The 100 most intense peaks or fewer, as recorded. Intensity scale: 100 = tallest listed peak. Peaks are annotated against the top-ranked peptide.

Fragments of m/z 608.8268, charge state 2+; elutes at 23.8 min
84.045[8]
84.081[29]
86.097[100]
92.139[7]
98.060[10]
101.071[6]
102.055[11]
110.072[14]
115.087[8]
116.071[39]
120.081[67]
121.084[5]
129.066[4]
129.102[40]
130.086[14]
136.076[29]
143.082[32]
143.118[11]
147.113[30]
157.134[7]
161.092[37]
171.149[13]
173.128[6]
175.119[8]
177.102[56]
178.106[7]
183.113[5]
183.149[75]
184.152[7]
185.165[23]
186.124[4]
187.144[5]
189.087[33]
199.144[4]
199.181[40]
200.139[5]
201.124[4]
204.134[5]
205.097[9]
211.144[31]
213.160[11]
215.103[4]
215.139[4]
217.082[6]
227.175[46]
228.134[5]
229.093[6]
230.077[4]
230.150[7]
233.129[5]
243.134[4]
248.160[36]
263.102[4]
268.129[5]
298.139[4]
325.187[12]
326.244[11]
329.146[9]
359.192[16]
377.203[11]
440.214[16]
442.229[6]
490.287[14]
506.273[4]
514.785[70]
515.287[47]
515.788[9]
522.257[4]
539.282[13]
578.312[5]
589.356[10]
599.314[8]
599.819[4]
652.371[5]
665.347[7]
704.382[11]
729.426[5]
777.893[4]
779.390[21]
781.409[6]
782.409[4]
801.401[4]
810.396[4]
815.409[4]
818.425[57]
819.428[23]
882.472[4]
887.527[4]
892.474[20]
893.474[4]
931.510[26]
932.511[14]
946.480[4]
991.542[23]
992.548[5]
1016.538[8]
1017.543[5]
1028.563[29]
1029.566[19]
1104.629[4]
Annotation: 147.113 -> y1 | 248.160 -> y2 | 377.203 -> y3 | 490.287 -> y4 | 589.356 -> y5 | 704.382 -> y6 | 818.425 -> y7 | 931.510 -> y8 | 1028.563 -> y9 | 514.785 -> y9^2+ | 189.087 -> b2 | 129.102 -> y1-H2O | 130.086 -> y1-NH3 | 230.150 -> y2-H2O | 359.192 -> y3-H2O | 801.401 -> y7-NH3 | 506.273 -> y9-NH3^2+ | 268.129 -> b3-H2O | 161.092 -> a2 | 325.187 -> int(PLN) | 329.146 -> int(NDV) | 440.214 -> int(PLND) | 442.229 -> int(LNDV) | 539.282 -> int(PLNDV) | 652.371 -> int(PLNDVI) | 84.045 -> immonium E-H2O | 84.081 -> immonium K-NH3 | 86.097 -> immonium L/I | 102.055 -> immonium E | 515.287 -> y9^2+ isotope | 515.788 -> y9^2+ 2nd isotope | 819.428 -> y7 isotope | 932.511 -> y8 isotope | 1029.566 -> y9 isotope
Assignment: STPLNDVIETK
Assignment confidence: 99%
Also possible: nothing close
Mods: none
Chemical formula: C52H89N13O20
Matched intensity: 49%
Backbone bonds with an ion: 9 of 10
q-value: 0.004
Source protein: 3-oxoacyl-[acyl-carrier-protein] synthase 2 (fabF, B5Y774)
Residues: 299-309
Measured neutral mass: 1215.639 Da
Specificity: one end was not made by the enzyme
Order taken from the database: S1-T2

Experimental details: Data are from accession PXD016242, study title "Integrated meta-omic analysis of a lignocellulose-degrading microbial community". Cells separated from substrate by centrifugation, bead-beating lysis, SDS-PAGE with each lane cut into 16 slices, in-gel trypsin digestion, C18 desalting; nanoLC-MS/MS on Q Exactive, 90 min gradient, data-dependent top-10, label-free quantification. Conditions of this sample: organism: SEM1b microbial consortium (Ruminiclostridium thermocellum, Coprothermobacter proteolyticus, Methanothermobacter thermautotrophicus and others); material: cells from culture; medium: spruce cellulose medium; time: 38 h. Protein digestion was performed with trypsin. The instrument in this experiment was Q Exactive; ions were fragmented by HCD.